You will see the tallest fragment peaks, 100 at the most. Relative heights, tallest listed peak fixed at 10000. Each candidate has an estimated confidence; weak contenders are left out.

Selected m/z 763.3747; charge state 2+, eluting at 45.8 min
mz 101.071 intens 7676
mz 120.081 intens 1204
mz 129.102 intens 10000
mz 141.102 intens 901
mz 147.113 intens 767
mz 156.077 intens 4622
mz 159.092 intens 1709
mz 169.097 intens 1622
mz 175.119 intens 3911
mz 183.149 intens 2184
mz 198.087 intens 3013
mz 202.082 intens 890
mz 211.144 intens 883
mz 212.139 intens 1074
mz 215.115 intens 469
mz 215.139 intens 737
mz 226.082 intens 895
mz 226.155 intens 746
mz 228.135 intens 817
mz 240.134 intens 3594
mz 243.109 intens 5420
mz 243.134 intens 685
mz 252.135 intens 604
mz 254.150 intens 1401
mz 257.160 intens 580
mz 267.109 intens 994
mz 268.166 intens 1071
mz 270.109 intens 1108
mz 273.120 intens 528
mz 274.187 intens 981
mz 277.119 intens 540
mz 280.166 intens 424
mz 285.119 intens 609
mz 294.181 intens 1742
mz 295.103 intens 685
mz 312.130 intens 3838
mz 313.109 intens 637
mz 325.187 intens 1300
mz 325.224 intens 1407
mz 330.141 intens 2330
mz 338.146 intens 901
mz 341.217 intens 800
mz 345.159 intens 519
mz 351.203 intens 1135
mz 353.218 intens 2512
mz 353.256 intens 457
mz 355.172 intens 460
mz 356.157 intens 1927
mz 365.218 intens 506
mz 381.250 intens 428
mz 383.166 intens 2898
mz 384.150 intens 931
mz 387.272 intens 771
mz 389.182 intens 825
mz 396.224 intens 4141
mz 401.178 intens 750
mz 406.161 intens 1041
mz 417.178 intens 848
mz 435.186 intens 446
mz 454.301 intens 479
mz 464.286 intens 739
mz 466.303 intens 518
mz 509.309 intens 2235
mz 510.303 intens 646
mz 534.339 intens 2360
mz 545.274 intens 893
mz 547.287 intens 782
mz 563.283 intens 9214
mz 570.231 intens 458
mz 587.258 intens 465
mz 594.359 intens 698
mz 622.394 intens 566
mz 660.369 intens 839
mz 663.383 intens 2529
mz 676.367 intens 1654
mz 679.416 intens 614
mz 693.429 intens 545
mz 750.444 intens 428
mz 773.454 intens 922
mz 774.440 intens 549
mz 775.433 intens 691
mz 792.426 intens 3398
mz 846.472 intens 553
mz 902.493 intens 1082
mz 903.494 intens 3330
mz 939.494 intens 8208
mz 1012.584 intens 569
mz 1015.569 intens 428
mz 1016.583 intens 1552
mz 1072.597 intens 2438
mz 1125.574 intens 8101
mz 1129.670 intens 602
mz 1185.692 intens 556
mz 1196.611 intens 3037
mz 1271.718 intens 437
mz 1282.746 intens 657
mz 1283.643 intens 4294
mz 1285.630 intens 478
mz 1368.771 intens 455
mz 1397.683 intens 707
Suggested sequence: (cam)-ANSAWFEEFLVR
Posterior probability: 75%
Other candidates: anything else (25%)
Peak labels: 175.119 [y1 +R] | 274.187 [y2 +V] | 387.272 [y3 +L] | 534.339 [y4 +F] | 663.383 [y5 +E] | 792.426 [y6 +E] | 939.494 [y7 +F] | 1125.574 [y8 +W] | 1196.611 [y9 +A] | 1283.643 [y10 +S] | 1397.683 [y11 +N] | 243.109 [b2 +(cam)-AN] | 330.141 [b3 +S] | 401.178 [b4 +A] | 587.258 [b5 +W] | 257.160 [y2-NH3] | 226.082 [b2-NH3] | 312.130 [b3-H2O] | 383.166 [b4-H2O] | 384.150 [b4-NH3] | 570.231 [b5-NH3] | 101.071 [a1] | 215.115 [a2] | 202.082 [int. NS] | 273.120 [int. NSA] | 277.119 [int. FE] | 345.159 [int. SAW] | 406.161 [int. FEE] | 120.081 [imm. F] | 159.092 [imm. W]

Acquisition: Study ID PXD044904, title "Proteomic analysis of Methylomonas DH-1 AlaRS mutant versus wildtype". The sample under study is from Methylomonas sp. The study asks why a single-point mutation (L219M) in alanyl-tRNA synthetase raises lactate tolerance in the methanotroph Methylomonas sp. DH-1. Whole-cell proteomes of strains carrying wild-type AlaRS or AlaRS L219M were compared under normal growth and lactate stress. Sample conditions: strain: DH-1; material: cells; medium: nitrate mineral salts medium with 20% methane. The enzyme used for digestion was trypsin. Fragmentation: HCD; instrument: Q Exactive Plus.